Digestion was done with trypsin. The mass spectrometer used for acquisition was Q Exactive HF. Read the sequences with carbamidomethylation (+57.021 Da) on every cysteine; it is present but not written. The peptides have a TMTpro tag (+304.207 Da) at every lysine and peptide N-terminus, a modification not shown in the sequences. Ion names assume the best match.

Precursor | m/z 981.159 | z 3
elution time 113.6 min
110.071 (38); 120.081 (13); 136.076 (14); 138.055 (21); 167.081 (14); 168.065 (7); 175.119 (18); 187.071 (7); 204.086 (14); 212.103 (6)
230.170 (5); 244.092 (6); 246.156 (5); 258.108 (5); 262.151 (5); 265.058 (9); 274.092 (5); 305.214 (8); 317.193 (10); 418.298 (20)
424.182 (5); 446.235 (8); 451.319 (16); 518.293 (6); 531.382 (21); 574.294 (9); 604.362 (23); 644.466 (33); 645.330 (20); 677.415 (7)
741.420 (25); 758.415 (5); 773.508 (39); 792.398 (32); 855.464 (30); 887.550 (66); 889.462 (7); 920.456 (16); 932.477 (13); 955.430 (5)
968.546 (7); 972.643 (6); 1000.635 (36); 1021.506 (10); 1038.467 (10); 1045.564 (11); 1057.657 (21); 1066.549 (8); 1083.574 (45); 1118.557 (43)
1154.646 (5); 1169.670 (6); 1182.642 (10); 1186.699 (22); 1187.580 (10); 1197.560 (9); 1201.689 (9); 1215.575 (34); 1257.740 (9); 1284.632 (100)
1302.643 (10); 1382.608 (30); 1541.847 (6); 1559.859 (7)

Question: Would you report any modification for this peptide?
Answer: Yes, the peptide carries phosphorylation on S14.

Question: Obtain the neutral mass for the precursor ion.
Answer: Taking the proton mass 1.00728 off the m/z and then multiplying by 3 gives 2940.455 Da.

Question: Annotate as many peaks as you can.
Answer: imm. F 120.081, y1 175.119, int. GE 187.071, int. EN 244.092, y2 246.156, int. QE 258.108, int. PS[Phospho] 265.058, whole tag 305.214, y3 317.193, b1 418.298, y4 446.235, b2 531.382, y5 574.294, b3 644.466, y6 645.330, b4 773.508, y7 792.398, b5 887.550, y8 920.456, a6 972.643, b6 1000.635, y9 1021.506, b7 1057.657, y10 1118.557, b8-NH3 1169.670, b8 1186.699, y11-H3PO4 1187.580, b9 1257.740, y12-H3PO4 1284.632, y12 1382.608, b12-H2O 1541.847, b12 1559.859

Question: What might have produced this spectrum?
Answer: ILLENLGEASSQPS[Phospho]PTQFAQEAAR, probability 98%

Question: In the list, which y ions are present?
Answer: y1, y2, y3, y4, y5, y6, y7, y8, y9, y10 and y12.

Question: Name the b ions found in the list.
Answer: b1, b2, b3, b4, b5, b6, b7, b8, b9 and b12.

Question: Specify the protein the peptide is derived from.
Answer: Vacuolar protein sorting 13 homolog C (Vps13c, A0A8I5ZMR7), residues 1855 to 1878.